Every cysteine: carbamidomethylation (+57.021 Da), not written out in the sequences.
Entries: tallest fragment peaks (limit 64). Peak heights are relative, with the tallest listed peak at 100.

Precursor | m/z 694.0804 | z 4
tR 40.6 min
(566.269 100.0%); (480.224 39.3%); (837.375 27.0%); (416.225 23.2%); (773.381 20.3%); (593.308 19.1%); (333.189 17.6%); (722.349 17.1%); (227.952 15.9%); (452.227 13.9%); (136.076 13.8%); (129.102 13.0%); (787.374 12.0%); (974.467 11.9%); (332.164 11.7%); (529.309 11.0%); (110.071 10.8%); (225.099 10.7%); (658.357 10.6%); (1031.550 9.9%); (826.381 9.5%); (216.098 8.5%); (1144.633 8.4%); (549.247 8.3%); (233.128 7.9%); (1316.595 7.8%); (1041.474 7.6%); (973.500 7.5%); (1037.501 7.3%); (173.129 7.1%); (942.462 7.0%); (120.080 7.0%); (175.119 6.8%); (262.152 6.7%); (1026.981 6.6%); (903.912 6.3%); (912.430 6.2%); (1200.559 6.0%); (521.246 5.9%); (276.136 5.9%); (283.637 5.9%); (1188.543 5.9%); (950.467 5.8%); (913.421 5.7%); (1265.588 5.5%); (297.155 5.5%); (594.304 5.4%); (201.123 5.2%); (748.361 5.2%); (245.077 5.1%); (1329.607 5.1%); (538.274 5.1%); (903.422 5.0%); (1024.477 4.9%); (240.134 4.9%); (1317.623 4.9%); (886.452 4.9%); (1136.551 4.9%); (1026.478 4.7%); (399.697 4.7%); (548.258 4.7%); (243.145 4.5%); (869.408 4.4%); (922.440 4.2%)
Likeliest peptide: HSINNPYSQFQKEYSLDEIM(+15.99)ASR (confidence 99%)
Elemental formula: C120H181N33O41S | Monoisotopic mass: 2772.2813 Da | Cleavages seen: 20 of 22 | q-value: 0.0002 | Residues whose order the peaks leave open: H1-S2, I3-N4
Fragment assignments: {"y1": 175.119, "y2": 262.152, "y3": 333.189, "y4": 480.224, "y5": 593.308, "y5 2+": 297.155, "y6": 722.349, "y7": 837.375, "y8": 950.467, "y9": 1037.501, "y10": 1200.559, "y11": 1329.607, "y16 2+": 974.467, "b2": 225.099, "b4": 452.227, "b5": 566.269, "b5 2+": 283.637, "b6 2+": 332.164, "b7": 826.381, "b8": 913.421, "b9": 1041.474, "b9 2+": 521.246, "b10": 1188.543, "b11": 1316.595, "b13 2+": 787.374, "b15 2+": 912.430, "b17 2+": 1026.478, "y4-CH4SO": 416.225, "y5-CH4SO": 529.309, "y6-CH4SO": 658.357, "y7-CH4SO": 773.381, "y9-CH4SO": 973.500, "y15-NH3 2+": 922.440, "y16-CH4SO 2+": 942.462, "b5-H2O": 548.258, "b5-NH3": 549.247, "b15-H2O 2+": 903.422, "b15-NH3 2+": 903.912, "a5": 538.274, "internal SI-CO": 173.129, "internal SI": 201.123, "internal SQ": 216.098, "internal DE": 245.077, "internal QF": 276.136, "immonium H": 110.071, "immonium F": 120.080, "immonium Y": 136.076, "b17 2+ isotope": 1026.981}

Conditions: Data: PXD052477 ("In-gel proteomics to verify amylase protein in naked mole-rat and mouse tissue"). The study covers Mus musculus and Heterocephalus glaber. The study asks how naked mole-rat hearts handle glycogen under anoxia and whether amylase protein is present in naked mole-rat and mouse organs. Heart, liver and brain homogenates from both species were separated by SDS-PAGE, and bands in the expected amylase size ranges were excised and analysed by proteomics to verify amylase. The sample: extract: in-gel tryptic digest. Peptides were generated by digestion with trypsin. Spectra were acquired by HCD fragmentation; the instrument was Orbitrap Exploris 480.